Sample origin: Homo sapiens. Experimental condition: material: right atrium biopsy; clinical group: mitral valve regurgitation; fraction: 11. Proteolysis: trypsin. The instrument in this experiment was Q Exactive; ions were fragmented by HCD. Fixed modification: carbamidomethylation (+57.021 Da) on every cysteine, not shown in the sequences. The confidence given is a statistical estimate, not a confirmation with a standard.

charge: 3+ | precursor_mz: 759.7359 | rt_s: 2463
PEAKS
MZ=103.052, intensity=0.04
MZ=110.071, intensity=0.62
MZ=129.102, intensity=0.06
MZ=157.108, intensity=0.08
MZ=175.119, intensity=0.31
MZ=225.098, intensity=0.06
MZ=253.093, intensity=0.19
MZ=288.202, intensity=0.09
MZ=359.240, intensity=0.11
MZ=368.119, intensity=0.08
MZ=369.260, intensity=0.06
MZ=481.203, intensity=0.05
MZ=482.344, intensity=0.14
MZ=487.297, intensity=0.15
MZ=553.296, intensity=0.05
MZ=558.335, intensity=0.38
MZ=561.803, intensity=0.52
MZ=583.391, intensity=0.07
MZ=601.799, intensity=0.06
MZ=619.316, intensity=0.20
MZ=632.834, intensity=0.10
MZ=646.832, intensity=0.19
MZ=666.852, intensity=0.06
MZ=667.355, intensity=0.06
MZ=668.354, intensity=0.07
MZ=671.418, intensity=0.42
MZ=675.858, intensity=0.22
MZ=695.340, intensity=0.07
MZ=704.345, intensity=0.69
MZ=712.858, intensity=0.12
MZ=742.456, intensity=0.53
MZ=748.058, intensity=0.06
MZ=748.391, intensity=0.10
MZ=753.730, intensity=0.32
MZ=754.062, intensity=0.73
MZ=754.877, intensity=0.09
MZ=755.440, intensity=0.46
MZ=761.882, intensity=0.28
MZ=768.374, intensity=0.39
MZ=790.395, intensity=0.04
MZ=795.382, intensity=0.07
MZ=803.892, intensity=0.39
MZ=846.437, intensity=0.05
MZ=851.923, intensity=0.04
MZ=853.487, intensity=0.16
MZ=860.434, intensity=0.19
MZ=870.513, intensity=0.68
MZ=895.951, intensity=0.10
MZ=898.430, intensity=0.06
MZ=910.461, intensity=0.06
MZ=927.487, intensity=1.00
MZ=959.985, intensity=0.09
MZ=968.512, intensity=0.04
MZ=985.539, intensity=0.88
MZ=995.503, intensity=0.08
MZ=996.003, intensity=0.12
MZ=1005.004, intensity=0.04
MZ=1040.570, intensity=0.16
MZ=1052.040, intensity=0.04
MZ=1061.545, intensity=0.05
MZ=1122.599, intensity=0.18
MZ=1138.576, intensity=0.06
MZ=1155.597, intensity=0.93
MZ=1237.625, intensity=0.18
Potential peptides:
  RIVITGDGDIDHDQALAQAIR, 0.99
Modifications: none; Explained intensity: 93%; Bond coverage: 16 of 20; Protein's organism: Homo sapiens; Precursor neutral mass: 2276.186 Da; Residues whose order the peaks leave open: R1-V3, G6-D7, G8-D9
Peak labels:
immonium H 110.071
y1-H2O 157.108
y1 175.119
internal-DH-CO 225.098
internal-DH 253.093
y2 288.202
y3 359.240
internal-DHD 368.119
b3 369.260
internal-DIDH 481.203
b4 482.344
y4 487.297
y5 558.335
y10(2+) 561.803
b5 583.391
y11(2+) 619.316
b12(2+) 646.832
y12-H2O(2+) 666.852
y12-H2O(2+) 13C 667.355
y6 671.418
y12(2+) 675.858
b13-H2O(2+) 695.340
b13(2+) 704.345
y7 742.456
prec-H2O(3+) 753.730
prec-NH3(3+) 754.062
b7 755.440
y14(2+) 761.882
b14(2+) 768.374
b15-NH3(2+) 795.382
b15(2+) 803.892
b16-NH3(2+) 851.923
y8-NH3 853.487
b16(2+) 860.434
y8 870.513
b17(2+) 895.951
y17(2+) 898.430
b9-NH3 910.461
b9 927.487
b18(2+) 959.985
y9-NH3 968.512
y9 985.539
b19(2+) 995.503
b19(2+) 13C 996.003
b10 1040.570
b20(2+) 1052.040
y10 1122.599
b11-NH3 1138.576
b11 1155.597
y11 1237.625